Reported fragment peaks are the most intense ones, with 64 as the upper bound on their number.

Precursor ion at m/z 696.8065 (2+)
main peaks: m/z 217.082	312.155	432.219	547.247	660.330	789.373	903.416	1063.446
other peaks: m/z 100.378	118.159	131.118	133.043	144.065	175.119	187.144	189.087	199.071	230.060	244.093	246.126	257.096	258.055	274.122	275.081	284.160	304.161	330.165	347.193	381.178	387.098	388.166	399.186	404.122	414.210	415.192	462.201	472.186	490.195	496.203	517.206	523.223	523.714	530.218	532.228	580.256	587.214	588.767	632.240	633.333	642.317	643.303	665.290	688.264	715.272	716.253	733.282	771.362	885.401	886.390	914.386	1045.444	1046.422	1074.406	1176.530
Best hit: DTLC[Carbamidomethyl]NELDQER, almost certain
Elemental formula: C54H89N17O24S
Monoisotopic mass: 1391.5987 Da
Share of listed intensity explained: 90%
Cleavages seen: 9 of 10
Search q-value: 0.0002
Precursor neutral mass: 1391.598 Da
Fragment ions:
ion	m/z
immonium C(cam)	133.043
y1	175.119
a2	189.087
b2-H2O	199.071
b2	217.082
int. NE	244.093
int. LC[Carbamidomethyl]-CO	246.126
int. LC[Carbamidomethyl]	274.122
int. C[Carbamidomethyl]N	275.081
y2	304.161
b3-H2O	312.155
b3	330.165
int. LC[Carbamidomethyl]N	388.166
int. C[Carbamidomethyl]NE	404.122
y3-H2O	414.210
y3-NH3	415.192
y3	432.219
a4	462.201
b4-H2O	472.186
b4	490.195
int. LC[Carbamidomethyl]NE	517.206
y8-H2O(2+)	523.223
y8-NH3(2+)	523.714
y4-NH3	530.218
y8(2+)	532.228
y4	547.247
y9-NH3(2+)	580.256
b5-NH3	587.214
y9(2+)	588.767
y5-H2O	642.317
y5-NH3	643.303
y5	660.330
b6-H2O	715.272
b6-NH3	716.253
b6	733.282
y6-H2O	771.362
y6	789.373
y7-H2O	885.401
y7-NH3	886.390
y7	903.416
y8-H2O	1045.444
y8-NH3	1046.422
y8	1063.446
y9	1176.530

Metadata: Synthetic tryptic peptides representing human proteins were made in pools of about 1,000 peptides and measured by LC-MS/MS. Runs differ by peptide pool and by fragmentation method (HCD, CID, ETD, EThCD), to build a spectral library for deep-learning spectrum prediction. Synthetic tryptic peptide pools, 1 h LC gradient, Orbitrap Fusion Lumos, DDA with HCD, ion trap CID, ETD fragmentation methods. Fragmentation | HCD. Origin: chemical peptide synthesis.